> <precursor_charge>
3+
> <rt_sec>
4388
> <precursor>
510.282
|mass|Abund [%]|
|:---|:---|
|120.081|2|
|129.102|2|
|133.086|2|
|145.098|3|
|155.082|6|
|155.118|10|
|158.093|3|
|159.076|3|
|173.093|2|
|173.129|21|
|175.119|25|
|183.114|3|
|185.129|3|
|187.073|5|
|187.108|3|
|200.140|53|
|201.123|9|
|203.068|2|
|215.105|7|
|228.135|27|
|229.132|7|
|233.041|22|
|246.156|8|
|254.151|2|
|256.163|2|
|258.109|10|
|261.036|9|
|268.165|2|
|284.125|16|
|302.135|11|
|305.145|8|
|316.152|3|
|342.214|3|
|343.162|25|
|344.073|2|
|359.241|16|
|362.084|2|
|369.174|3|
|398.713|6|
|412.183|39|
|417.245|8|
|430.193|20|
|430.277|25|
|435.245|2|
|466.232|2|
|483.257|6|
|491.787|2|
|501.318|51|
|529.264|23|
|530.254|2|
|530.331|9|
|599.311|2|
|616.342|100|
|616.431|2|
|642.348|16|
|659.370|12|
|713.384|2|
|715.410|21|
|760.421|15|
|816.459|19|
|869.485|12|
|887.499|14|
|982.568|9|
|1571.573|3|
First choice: (cam)-AVDSVIATVDAALAR
How sure: 75%
Other candidates: none found
Observed mass: 1527.824 Da
Assigned peaks: {"y1": 175.119, "y2": 246.156, "y3": 359.241, "y4": 430.277, "y5": 501.318, "y6": 616.342, "y7": 715.410, "y8": 816.459, "y9": 887.499, "b2": 228.135, "b3": 343.162, "b4": 430.193, "b5": 529.264, "b6": 642.348, "b7": 713.384, "y1-NH3": 158.093, "y2-NH3": 229.132, "y3-NH3": 342.214, "y6-NH3": 599.311, "y9-H2O": 869.485, "y9-H2O++": 435.245, "y10-H2O": 982.568, "y10-H2O++": 491.787, "b4-H2O": 412.183, "a2": 200.140, "internal-AT-CO": 145.098, "internal-AT-H2O": 155.082, "internal-DA-CO": 159.076, "internal-AT": 173.093, "internal-TV-CO": 173.129, "internal-TV-H2O": 183.114, "internal-IA": 185.129, "internal-DA": 187.073, "internal-SV": 187.108, "internal-TV": 201.123, "internal-DS": 203.068, "internal-VD": 215.105, "internal-AAL": 256.163, "internal-DAA": 258.109, "internal-VDS-H2O": 284.125, "internal-VDS": 302.135, "internal-TVD": 316.152}

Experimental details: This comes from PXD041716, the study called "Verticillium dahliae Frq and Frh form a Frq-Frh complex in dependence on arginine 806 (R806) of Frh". Sample organism: Verticillium dahliae JR2. Proteins were cut into peptides with trypsin. The peptide ions were fragmented by HCD; the mass spectrometer was Q Exactive HF.